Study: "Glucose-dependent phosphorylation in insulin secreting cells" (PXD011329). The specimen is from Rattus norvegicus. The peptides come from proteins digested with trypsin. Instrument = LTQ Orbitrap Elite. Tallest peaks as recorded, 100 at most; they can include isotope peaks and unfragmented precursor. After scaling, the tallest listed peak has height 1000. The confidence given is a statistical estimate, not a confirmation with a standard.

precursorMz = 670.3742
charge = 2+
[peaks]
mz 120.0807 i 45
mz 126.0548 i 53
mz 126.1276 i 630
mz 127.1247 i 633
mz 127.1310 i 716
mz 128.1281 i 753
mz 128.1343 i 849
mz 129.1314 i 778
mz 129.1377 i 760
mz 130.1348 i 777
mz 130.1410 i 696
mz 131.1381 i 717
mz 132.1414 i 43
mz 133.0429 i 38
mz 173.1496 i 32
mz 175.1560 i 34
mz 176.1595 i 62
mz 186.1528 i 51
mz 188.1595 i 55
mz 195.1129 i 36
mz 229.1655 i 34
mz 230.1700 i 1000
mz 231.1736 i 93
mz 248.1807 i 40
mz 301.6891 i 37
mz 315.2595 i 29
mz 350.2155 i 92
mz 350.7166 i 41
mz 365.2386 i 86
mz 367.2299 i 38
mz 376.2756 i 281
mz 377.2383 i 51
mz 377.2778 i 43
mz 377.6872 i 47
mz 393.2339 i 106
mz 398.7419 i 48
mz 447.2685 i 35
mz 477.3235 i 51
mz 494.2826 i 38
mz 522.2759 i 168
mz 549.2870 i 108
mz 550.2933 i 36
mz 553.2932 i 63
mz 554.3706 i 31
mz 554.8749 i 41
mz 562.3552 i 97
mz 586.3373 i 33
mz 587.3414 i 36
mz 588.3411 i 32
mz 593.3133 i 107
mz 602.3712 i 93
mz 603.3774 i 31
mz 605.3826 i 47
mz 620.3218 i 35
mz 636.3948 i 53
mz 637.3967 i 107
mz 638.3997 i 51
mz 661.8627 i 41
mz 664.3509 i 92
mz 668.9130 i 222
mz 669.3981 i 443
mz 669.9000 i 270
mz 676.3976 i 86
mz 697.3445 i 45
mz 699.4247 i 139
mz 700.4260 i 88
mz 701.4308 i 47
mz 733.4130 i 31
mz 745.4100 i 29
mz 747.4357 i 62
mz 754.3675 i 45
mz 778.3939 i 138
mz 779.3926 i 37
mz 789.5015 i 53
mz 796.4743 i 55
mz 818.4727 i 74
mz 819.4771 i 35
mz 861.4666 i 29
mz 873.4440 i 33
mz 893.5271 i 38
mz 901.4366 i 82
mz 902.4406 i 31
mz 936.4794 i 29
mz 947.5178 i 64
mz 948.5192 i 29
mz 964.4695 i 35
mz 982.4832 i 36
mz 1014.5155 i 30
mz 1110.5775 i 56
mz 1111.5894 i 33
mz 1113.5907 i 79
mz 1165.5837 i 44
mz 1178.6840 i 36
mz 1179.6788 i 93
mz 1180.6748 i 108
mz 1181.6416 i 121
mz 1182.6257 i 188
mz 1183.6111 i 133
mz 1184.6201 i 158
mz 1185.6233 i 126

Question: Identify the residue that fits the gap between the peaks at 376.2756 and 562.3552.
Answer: The step is 186.0796; tryptophan (W) has residue mass 186.0793 and matches it.

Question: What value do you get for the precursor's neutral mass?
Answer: 1338.734 Da, calculated as (m/z − 1.00728) × 2.

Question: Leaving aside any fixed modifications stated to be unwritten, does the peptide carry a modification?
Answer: Yes, the peptide has a TMT 6/10/11-plex tag on the N-terminus and a TMT 6/10/11-plex tag on K7.

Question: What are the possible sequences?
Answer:
#1 [TMT6plex]-YEAANWK[TMT6plex] (0.99)

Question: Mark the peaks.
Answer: 376.28: y1, 562.36: y2, 676.40: y3, 747.44: y4, 818.47: y5, 947.52: y6, 393.23: b1, 522.28: b2, 593.31: b3, 664.35: b4, 778.39: b5, 964.47: b6, 365.24: a1, 494.28: a2, 936.48: a6, 661.86: precursor-NH3++, 230.17: tag ion, 126.13: tag reporter, 127.12: tag reporter, 127.13: tag reporter, 128.13: tag reporter, 128.13: tag reporter, 129.13: tag reporter, 129.14: tag reporter, 130.13: tag reporter, 130.14: tag reporter, 131.14: tag reporter, 132.14: tag reporter 13C, 231.17: tag ion 13C, 377.28: y1 13C, 779.39: b5 13C, 819.48: y5 13C, 948.52: y6 13C

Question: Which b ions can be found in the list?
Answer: b1, b2, b3, b4, b5 and b6.